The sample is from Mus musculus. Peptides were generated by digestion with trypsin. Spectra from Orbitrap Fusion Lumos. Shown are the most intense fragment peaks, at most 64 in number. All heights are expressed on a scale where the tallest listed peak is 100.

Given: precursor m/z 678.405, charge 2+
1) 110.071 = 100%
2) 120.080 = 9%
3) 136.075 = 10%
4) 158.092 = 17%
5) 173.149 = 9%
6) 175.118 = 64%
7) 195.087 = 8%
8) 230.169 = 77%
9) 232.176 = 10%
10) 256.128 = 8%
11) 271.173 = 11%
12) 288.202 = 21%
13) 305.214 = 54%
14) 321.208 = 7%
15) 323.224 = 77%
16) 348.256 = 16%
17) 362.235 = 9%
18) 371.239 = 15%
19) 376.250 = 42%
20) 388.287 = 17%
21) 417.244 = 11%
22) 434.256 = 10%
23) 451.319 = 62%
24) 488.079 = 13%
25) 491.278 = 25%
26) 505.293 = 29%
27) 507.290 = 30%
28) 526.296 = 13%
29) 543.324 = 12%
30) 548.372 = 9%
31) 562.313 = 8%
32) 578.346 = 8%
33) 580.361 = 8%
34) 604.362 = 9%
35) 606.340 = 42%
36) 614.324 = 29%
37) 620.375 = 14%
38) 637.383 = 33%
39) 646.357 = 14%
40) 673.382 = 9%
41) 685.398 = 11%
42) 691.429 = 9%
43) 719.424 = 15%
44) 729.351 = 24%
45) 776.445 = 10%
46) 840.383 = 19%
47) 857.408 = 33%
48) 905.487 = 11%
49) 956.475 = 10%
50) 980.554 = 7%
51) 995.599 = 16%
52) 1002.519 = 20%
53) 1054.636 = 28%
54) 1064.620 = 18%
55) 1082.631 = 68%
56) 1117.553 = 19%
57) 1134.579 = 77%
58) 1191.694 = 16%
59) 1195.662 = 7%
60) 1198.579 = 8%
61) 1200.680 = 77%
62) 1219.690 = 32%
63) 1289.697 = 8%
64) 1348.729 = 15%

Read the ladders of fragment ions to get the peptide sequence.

The precursor is at m/z 678.405, its charge is 2+, and its neutral mass is 1354.795 Da.

y ladder (C-terminus first), start = water + proton (19.018):
y1 451.319: +432.301 = K(+304.21)
y2 580.361: +129.042 = E
y3 637.383: +57.022 = G
y? 980.554: +343.171 = a gap that this step does not resolve
From the final y ion to the whole peptide (MH+): 375.25 = A with the terminal +304.21

b ladder (N-terminus first), start = proton (1.007):
b1 376.250: +375.243 = A with the terminal +304.21
b2 505.293: +129.043 = E
b3 606.340: +101.047 = T
b4 719.424: +113.084 = L/I
b5 776.445: +57.021 = G
b6 905.487: +129.042 = E
Between the last b ion and the whole peptide (MH+ - H2O): 432.31 = K(+304.21)

Sequence matched: (tmtpro)-AETIGEK(tmtpro) (theoretical mass 1354.795 Da). Caveat: nothing in these steps tells L from I.

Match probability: 99%
Fragment annotation: 305.21 = tag ion, 348.26 = a1, 376.25 = b1, 451.32 = y1, 505.29 = b2, 578.35 = a3, 580.36 = y2, 606.34 = b3, 637.38 = y3, 691.43 = a4, 719.42 = b4, 776.45 = b5, 905.49 = b6, 980.55 = y6